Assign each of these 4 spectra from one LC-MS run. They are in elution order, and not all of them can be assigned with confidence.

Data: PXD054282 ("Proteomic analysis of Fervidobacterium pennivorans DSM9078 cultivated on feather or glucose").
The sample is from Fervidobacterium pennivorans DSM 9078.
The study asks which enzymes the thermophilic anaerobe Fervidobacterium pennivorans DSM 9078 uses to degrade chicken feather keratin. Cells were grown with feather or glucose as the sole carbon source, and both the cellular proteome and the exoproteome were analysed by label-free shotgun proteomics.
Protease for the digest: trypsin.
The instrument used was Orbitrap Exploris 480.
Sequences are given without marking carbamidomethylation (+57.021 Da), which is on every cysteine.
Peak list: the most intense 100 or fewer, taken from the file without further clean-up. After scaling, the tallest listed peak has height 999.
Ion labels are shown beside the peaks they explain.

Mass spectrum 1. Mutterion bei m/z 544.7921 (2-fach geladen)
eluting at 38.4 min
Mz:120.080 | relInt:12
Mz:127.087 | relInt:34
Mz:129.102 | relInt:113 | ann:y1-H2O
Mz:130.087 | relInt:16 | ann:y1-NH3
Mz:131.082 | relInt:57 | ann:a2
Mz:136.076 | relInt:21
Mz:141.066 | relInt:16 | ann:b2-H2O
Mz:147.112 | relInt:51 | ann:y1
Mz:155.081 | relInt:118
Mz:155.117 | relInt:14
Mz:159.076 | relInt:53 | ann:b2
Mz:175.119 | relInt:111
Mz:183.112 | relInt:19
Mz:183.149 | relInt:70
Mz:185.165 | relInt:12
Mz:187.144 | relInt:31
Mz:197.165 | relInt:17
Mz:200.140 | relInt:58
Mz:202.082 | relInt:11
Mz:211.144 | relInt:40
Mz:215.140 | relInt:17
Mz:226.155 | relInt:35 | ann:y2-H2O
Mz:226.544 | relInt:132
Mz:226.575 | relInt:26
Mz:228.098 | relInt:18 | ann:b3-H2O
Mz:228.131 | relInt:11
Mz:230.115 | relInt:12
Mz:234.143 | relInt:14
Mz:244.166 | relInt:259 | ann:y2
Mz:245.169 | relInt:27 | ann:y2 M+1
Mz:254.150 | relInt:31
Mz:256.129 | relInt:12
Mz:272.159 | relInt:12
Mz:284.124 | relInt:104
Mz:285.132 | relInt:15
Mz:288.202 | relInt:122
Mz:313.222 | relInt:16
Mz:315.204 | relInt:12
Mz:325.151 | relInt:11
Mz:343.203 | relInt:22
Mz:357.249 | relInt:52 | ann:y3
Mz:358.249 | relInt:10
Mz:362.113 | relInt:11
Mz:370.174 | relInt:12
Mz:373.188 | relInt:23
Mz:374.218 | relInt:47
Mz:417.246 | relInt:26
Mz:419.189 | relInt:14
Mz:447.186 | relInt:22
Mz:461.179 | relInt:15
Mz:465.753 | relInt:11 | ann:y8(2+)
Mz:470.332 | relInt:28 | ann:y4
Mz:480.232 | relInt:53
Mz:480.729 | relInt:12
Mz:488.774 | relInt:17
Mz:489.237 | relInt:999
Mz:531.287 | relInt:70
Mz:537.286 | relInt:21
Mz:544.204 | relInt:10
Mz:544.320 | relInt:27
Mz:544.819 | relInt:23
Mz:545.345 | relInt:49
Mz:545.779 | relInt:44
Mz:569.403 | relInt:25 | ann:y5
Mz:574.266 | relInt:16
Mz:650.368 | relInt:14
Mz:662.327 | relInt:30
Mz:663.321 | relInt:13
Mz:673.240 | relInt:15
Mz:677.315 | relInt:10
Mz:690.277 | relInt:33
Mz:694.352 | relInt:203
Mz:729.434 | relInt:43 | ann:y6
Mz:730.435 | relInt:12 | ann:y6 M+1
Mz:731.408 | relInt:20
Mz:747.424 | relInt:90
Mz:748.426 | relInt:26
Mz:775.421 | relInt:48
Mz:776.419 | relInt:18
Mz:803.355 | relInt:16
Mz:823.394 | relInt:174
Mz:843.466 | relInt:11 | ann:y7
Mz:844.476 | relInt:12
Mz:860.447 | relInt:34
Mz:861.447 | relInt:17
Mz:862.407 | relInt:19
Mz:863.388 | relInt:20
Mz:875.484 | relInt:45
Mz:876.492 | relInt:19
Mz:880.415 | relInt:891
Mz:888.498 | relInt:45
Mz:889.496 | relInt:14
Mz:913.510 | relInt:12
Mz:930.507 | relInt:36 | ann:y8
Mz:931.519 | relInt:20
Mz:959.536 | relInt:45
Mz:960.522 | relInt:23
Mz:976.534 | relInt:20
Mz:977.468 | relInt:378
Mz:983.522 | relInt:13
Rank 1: GTSNCVLLPK
Confidence: 45%
Other contenders: GTSNCVLIPK 45%

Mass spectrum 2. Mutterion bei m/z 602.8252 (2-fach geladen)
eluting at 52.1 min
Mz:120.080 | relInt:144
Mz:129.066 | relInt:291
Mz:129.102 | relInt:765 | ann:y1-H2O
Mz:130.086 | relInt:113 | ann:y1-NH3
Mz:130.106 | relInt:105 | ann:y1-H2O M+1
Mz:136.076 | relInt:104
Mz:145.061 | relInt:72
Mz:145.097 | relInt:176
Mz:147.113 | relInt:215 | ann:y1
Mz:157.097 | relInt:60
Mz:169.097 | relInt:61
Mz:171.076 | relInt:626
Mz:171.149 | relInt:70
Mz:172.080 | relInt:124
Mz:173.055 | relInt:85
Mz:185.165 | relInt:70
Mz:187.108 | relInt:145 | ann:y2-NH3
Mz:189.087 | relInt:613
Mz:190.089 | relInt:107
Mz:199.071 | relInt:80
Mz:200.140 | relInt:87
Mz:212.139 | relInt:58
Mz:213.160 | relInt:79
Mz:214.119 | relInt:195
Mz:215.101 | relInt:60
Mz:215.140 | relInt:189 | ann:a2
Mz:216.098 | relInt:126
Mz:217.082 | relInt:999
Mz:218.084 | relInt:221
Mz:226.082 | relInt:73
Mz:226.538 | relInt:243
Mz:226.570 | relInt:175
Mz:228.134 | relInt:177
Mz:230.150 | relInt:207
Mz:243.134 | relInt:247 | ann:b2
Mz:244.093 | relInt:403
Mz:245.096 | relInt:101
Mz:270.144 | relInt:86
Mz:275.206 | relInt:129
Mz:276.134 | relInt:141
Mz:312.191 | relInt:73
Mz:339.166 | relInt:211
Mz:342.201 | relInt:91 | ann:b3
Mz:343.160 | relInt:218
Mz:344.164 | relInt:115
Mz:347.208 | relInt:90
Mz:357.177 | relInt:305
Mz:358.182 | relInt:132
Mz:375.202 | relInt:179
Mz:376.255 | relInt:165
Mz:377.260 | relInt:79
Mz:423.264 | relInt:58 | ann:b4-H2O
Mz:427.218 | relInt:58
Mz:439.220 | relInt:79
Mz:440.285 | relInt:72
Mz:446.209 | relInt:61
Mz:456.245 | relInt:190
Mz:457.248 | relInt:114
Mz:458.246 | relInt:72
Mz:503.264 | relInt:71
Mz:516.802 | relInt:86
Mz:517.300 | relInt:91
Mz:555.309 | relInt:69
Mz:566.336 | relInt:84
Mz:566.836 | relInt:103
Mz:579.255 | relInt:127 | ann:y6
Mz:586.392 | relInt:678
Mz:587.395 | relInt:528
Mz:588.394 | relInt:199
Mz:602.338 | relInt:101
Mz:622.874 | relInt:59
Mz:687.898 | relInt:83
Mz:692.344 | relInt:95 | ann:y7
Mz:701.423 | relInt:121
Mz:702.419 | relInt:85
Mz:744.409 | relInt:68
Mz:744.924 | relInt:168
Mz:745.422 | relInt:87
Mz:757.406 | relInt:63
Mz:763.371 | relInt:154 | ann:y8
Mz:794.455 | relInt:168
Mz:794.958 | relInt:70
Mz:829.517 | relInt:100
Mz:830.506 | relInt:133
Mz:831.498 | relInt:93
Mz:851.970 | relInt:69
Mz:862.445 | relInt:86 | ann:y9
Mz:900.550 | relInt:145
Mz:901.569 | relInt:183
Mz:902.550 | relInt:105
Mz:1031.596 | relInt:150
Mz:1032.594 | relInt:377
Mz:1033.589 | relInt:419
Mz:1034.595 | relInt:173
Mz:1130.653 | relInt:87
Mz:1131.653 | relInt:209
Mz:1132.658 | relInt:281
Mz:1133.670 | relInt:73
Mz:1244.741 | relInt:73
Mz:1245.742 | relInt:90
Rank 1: ELVVAIGCTGGK via the M+1 peak
Confidence: 90%
Modifications: only the fixed ones
Bonds covered: 6 of 11
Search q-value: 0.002

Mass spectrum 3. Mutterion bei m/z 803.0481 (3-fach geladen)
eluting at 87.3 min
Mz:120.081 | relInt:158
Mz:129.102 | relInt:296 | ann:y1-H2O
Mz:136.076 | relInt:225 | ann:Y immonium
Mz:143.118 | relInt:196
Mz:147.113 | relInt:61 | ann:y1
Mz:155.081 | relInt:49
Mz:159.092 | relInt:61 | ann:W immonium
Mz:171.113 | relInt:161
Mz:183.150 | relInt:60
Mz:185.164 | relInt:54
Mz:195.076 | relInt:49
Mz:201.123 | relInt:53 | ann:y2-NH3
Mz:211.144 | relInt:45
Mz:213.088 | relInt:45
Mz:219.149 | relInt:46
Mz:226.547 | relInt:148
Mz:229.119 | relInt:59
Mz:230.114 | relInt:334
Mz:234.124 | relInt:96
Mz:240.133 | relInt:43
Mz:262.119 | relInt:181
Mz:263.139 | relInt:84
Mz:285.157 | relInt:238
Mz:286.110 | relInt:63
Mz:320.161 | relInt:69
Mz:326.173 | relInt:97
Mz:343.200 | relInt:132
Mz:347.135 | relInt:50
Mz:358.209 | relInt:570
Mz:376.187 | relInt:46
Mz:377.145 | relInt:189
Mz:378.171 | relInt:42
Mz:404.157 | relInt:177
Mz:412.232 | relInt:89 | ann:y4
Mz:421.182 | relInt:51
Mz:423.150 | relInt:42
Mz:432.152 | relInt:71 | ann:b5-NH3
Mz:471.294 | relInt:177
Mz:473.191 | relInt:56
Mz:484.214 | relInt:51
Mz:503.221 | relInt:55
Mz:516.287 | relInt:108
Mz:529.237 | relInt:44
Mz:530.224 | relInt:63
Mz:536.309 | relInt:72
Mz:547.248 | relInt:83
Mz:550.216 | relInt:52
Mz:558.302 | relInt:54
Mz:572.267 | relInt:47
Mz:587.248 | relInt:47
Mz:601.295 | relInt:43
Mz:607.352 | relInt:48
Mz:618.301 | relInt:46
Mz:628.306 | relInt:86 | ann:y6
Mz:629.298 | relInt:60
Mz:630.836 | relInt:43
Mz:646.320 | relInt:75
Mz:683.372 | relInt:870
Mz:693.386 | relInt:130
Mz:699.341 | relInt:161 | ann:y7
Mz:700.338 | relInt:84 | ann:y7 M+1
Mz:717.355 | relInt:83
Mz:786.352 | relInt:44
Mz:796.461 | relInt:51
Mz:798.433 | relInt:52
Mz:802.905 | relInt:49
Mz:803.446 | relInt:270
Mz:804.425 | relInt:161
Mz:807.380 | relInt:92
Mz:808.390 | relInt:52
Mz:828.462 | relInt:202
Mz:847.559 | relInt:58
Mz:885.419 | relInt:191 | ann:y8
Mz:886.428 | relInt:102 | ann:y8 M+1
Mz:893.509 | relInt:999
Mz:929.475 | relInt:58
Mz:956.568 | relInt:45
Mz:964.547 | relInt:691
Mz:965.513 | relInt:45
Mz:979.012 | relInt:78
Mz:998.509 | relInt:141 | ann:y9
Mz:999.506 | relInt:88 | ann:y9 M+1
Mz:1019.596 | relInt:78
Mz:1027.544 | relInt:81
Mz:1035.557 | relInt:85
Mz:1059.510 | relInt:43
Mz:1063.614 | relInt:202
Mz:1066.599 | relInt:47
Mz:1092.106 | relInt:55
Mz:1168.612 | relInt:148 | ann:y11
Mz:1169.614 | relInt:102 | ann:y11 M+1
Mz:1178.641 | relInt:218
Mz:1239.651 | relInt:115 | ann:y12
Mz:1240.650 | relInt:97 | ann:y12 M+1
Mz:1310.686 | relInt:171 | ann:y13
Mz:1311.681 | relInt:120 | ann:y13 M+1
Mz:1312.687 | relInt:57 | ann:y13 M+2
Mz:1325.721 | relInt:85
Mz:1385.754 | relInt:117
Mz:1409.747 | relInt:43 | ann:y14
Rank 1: GGNGYVGDDYVAAGIIWATDHGAK
Confidence: 90%
Modifications: none
Bonds covered: 10 of 23
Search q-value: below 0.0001

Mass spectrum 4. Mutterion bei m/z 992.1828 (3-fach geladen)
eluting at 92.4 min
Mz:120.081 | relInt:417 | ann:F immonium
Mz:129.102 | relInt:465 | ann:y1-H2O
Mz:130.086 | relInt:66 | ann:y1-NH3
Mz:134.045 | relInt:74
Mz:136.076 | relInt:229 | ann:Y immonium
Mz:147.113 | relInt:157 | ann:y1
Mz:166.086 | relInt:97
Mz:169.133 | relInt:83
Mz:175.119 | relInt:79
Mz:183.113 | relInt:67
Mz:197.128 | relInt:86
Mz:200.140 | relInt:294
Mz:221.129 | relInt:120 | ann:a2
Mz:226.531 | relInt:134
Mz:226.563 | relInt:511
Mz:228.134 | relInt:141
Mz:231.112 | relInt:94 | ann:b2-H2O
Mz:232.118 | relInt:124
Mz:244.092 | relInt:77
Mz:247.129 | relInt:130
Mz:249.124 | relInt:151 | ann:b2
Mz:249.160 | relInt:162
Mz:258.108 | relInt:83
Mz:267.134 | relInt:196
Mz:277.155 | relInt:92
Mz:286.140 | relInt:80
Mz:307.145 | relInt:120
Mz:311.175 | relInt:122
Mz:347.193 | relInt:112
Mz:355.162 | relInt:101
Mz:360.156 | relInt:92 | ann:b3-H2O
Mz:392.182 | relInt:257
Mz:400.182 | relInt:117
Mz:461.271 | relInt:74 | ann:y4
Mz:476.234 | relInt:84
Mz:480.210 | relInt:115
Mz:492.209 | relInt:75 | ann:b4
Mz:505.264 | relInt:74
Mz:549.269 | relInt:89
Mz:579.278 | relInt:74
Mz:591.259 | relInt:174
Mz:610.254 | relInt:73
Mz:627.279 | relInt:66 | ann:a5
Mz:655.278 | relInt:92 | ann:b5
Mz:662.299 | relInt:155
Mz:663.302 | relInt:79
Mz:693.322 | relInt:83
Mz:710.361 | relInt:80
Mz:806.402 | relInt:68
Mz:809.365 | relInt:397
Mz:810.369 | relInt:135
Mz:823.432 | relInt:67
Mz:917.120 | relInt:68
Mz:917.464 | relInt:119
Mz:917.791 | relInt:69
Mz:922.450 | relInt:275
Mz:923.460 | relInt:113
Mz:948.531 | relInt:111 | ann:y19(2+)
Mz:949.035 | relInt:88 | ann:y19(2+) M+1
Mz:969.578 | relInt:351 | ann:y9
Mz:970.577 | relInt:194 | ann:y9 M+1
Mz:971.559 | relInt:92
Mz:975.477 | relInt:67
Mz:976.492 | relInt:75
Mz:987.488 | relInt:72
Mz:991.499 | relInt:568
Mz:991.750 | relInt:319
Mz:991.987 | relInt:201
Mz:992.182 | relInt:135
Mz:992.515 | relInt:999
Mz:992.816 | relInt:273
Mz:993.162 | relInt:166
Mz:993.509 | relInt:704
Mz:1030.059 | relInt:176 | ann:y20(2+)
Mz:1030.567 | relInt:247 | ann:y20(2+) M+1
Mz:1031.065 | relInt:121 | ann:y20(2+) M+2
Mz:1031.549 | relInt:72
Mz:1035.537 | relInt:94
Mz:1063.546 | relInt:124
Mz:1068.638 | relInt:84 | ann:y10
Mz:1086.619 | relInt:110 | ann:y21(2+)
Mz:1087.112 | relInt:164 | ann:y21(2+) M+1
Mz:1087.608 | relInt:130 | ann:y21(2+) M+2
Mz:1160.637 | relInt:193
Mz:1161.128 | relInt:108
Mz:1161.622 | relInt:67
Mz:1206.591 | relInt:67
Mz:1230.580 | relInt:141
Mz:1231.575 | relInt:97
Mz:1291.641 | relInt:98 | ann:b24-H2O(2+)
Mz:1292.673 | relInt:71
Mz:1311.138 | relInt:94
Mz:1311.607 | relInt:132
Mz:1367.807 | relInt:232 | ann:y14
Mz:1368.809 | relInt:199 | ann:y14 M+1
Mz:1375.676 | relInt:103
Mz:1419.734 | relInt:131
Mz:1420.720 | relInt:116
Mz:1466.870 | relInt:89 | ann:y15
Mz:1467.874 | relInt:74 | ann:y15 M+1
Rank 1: FTENYFIYSDVQVGGGKVPANLLSNLK via the M+1 peak
Confidence: 90%
Modifications: none
Bonds covered: 12 of 26
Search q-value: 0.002